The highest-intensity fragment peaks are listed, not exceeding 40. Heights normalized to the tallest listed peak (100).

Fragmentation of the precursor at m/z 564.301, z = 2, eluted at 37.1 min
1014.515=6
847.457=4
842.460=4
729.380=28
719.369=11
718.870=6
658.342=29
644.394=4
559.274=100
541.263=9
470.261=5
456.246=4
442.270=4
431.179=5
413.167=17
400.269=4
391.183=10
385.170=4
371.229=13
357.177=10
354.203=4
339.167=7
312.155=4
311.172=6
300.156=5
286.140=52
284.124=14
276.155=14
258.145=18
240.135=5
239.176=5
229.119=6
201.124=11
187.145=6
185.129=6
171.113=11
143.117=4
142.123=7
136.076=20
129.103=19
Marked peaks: y2 276.155, y3 391.183, y5 559.274, y6 658.342, y7 729.380, y8 842.460, y10 1014.515, b2 171.113, b3 286.140, b5 470.261, y1-H2O 129.103, y5-H2O 541.263, a2 143.117, a3 258.145, a5 442.270, LA internal 185.129, N(+0.98)L-CO internal 201.124, N(+0.98)L internal 229.119, PAD internal 284.124, N(+0.98)LA internal 300.156, GN(+0.98)LA internal 357.177, PADE internal 413.167
Match: LGN(+0.98)LAVPADEK
Estimated probability: 99%
Modifications: deamidation on N3; Chemical formula: C49H82N12O18; Intensity explained: 76%; Order taken from the database: P7-A8, E10-K11

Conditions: Source species: Homo sapiens. Enzyme used for proteolysis: trypsin. Ion dissociation was performed by HCD.